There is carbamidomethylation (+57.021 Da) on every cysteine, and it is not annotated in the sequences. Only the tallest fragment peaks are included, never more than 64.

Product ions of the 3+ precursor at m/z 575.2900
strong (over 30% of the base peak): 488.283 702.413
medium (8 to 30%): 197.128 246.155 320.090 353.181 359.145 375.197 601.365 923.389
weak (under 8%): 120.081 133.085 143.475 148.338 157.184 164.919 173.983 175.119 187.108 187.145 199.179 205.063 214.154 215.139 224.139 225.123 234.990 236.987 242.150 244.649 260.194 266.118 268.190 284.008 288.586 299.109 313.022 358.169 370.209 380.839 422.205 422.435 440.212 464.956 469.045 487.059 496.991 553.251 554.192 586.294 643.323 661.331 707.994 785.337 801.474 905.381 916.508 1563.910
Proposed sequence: QLQSFGM[Oxidation]DVTLLEAR
Assignment confidence: highly likely, 90%
Close rivals: -
Mods: oxidation on M7; Chemical formula: C74H122N20O25S; Precursor mass error: -7.5 ppm; Share of listed intensity explained: 78%; Backbone bonds with an ion: 11 of 14; Protein: Lysine-specific histone demethylase 1A (KDM1A, O60341); Protein positions: 296-310; Species: Homo sapiens
Peak annotations:
  120.081 immonium F
  175.119 y1
  187.145 internal-TL-CO
  197.128 internal-TL-H2O
  205.063 internal-GM[Oxidation]
  214.154 a2
  215.139 internal-TL
  224.139 b2-H2O
  225.123 b2-NH3
  242.150 b2
  246.155 y2
  320.090 internal-GM[Oxidation]D
  353.181 b3-NH3
  358.169 y3-NH3
  370.209 b3
  375.197 y3
  440.212 b4-NH3
  488.283 y4
  586.294 b5-H2O
  601.365 y5
  643.323 b6-H2O
  661.331 b6
  702.413 y6
  801.474 y7
  905.381 b8-H2O
  916.508 y8
  923.389 b8

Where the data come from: Sample: Homo sapiens. The proteins were cleaved with trypsin. Note that fragmentation was by HCD.